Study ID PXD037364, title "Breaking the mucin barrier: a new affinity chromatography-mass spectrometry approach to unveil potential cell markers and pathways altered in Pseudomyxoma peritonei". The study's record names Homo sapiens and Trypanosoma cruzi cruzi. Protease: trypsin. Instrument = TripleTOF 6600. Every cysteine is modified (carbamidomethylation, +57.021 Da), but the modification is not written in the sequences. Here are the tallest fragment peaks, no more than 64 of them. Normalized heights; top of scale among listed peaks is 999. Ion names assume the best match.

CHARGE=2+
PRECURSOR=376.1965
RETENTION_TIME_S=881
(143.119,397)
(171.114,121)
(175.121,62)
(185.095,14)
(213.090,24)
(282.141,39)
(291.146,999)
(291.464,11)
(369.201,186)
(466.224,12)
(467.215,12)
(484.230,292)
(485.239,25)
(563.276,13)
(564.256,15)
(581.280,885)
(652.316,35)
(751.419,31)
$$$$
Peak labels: y1 +R = 175.12, y3 +GH = 369.20, y4 +D = 484.23, y5 +P = 581.28, y5++ = 291.15, b2 +GI = 171.11, y4-H2O = 466.22, y5-H2O = 563.28, y5-NH3 = 564.26, y5-H2O++ = 282.14, a2 = 143.12, internal PD-CO = 185.10, internal PD = 213.09
Putative IDs:
1. GIPDGHR (high)
Mods: none
Molecular formula: C31H50N12O10
Monoisotopic mass: 750.3773 Da
Mass error: +1.5 ppm
Cleavages seen: 4 of 6
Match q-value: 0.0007
Measured neutral mass: 750.378 Da